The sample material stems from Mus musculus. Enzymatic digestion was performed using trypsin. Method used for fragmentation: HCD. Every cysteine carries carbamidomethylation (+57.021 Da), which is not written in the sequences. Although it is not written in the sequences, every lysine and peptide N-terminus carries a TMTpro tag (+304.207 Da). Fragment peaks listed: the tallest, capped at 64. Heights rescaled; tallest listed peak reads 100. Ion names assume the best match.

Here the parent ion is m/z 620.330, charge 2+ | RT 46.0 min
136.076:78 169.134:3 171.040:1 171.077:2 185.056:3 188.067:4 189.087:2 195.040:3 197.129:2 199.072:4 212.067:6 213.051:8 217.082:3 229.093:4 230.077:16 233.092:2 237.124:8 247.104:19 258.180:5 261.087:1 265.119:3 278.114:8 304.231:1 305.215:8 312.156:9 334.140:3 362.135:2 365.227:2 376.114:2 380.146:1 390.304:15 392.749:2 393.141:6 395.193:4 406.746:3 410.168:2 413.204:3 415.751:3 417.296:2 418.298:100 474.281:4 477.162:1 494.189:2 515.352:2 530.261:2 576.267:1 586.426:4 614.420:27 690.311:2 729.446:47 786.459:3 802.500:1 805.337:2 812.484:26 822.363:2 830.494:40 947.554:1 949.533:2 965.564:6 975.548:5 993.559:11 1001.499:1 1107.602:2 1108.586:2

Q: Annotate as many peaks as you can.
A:
418.298	b(1)
136.076	imm. Y
729.446	b(4)
830.494	b(5)
614.420	b(3)
812.484	b(5)-18
247.104	y(2)
230.077	y(2)-17
390.304	a(1)
993.559	b(6)
312.156	internal PVD
278.114	internal YN
237.124	internal TY-28
305.215	whole tag
393.141	y(3)-17
965.564	a(6)
975.548	b(6)-18
199.072	internal DT-18
586.426	a(3)
229.093	y(2)-18
413.204	internal PVDT
265.119	internal TY
217.082	internal DT
169.134	internal PV-28
189.087	internal DT-28
1107.602	b(7)
515.352	b(2)
362.135	internal DTY-18
805.337	y(7)-17
494.189	y(4)-17
822.363	y(7)
410.168	y(3)
197.129	internal PV
690.311	internal PVDTYN
802.500	a(5)
576.267	internal PVDTY
380.146	internal DTY

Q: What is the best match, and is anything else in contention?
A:
* IPVDTYNN 99%

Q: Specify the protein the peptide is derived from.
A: Vacuolar protein sorting-associated protein 35 (Vps35, Q9EQH3), residues 404 to 411.